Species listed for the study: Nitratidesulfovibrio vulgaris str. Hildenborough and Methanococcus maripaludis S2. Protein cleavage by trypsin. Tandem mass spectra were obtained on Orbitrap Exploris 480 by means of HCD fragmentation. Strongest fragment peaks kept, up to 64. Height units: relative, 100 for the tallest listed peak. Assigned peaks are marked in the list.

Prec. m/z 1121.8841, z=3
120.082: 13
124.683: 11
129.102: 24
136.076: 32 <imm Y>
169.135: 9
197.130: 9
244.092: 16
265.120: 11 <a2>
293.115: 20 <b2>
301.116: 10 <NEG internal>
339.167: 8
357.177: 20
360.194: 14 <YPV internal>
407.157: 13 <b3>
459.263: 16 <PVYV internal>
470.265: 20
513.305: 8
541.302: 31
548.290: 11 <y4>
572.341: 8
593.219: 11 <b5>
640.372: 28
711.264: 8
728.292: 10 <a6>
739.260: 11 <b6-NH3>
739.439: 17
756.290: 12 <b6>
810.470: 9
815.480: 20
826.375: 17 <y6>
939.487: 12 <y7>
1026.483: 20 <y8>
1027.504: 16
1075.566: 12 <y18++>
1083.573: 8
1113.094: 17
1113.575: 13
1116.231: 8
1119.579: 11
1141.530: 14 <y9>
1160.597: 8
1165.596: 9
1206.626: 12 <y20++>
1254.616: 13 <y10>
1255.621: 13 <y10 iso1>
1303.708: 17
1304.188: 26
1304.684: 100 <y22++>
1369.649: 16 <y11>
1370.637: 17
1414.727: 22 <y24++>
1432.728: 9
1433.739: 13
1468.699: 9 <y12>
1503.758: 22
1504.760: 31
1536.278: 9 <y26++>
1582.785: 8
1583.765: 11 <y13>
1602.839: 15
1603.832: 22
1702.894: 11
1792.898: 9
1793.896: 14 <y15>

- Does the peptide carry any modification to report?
  Reportable modification: yes; deamidation on N16.

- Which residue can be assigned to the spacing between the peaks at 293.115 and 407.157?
  The two peaks differ by 114.042; this matches asparagine (N), residue mass 114.043.

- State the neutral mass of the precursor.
  3362.630 Da, calculated as (m/z − 1.00728) × 3.

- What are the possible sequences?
  YENEGYPVYVLKDPIN[+0.9840]VDLDSIYDRIME [90%]

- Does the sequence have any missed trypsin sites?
  The enzyme failed to cut after K12 and R25, giving a count of 2.

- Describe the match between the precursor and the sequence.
  Using the theoretical m/z of 1121.8708, one obtains an error of +11.9 ppm.

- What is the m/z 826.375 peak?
  m/z 826.375 is assigned as y6, that is, the last 6 residues (YDRIME), charge 1+.